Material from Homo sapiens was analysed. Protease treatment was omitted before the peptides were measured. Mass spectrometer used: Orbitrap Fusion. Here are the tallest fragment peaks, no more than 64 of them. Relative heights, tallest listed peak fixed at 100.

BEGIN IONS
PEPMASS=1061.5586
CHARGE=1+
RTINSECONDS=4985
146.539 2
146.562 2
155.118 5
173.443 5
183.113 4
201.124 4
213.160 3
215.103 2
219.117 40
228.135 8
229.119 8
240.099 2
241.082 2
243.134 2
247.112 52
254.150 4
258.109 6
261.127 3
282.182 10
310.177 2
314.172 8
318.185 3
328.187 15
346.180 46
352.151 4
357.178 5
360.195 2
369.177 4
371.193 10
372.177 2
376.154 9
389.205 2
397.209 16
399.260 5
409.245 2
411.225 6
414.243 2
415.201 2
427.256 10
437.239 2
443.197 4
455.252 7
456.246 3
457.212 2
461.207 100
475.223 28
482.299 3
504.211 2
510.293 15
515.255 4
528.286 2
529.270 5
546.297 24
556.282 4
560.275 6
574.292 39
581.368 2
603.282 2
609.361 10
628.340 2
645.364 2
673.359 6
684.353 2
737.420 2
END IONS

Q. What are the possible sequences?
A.
1. M(ox)VVDIVQEL, 99%

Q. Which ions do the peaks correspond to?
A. 183.113 b2-CH4SO, 201.124 int DI-CO, 213.160 int IV, 215.103 int VD, 219.117 a2, 228.135 int VQ, 229.119 int DI, 240.099 int QE-H2O, 243.134 y2-H2O, 247.112 b2, 258.109 int QE, 282.182 b3-CH4SO, 314.172 int VVD, 318.185 a3, 328.187 int VDI, 346.180 b3, 357.178 int VQE, 371.193 y3-H2O, 389.205 y3, 397.209 b4-CH4SO, 427.256 int VVDI, 443.197 b4-H2O, 456.246 int DIVQ, 461.207 b4, 510.293 b5-CH4SO, 546.297 a5, 556.282 b5-H2O, 574.292 b5, 609.361 b6-CH4SO, 645.364 a6, 673.359 b6, 737.420 b7-CH4SO

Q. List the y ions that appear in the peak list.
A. y3.

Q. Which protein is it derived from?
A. Pyridoxal kinase (PDXK, O00764), residues 93 to 101.